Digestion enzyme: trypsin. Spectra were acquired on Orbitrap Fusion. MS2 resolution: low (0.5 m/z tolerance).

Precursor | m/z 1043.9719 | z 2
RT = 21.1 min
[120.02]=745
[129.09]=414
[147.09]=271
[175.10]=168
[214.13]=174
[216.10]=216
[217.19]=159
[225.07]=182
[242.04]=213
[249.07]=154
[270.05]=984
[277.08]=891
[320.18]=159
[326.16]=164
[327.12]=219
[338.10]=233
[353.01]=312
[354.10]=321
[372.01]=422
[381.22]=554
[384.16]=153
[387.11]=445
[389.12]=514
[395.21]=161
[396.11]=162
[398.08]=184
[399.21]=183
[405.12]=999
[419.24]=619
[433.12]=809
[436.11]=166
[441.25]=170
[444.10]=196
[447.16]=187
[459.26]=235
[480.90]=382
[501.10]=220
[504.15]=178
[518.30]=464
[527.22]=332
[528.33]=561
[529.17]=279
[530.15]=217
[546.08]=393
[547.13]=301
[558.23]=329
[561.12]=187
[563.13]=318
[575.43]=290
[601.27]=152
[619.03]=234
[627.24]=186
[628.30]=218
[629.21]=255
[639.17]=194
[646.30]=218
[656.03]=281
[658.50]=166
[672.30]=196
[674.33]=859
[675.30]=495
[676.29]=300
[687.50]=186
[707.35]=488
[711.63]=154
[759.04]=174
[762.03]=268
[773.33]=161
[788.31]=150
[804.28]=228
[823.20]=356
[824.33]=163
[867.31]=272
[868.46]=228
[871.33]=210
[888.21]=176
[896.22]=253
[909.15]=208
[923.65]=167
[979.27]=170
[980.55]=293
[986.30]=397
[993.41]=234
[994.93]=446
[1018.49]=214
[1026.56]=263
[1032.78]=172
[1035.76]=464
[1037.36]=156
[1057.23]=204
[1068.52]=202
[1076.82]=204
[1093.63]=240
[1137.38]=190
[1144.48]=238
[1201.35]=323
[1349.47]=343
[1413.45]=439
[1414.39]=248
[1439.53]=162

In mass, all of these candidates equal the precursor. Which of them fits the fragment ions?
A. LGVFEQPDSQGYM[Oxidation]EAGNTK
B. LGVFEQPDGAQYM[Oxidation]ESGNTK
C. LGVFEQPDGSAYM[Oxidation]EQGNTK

C

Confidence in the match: firm, 99%
Peak labels:
mz,ion
120.02,immonium F
129.09,y1-H2O
147.09,y1
242.04,a3
270.05,b3
389.12,a4
419.24,y4
546.08,b5
601.27,y11++
646.30,a6
674.33,b6
675.30,b6 M+1
707.35,y13++
823.20,y7
824.33,y7 M+1
986.30,y8
1057.23,y9
1144.48,y10
1201.35,y11
1413.45,y13
1414.39,y13 M+1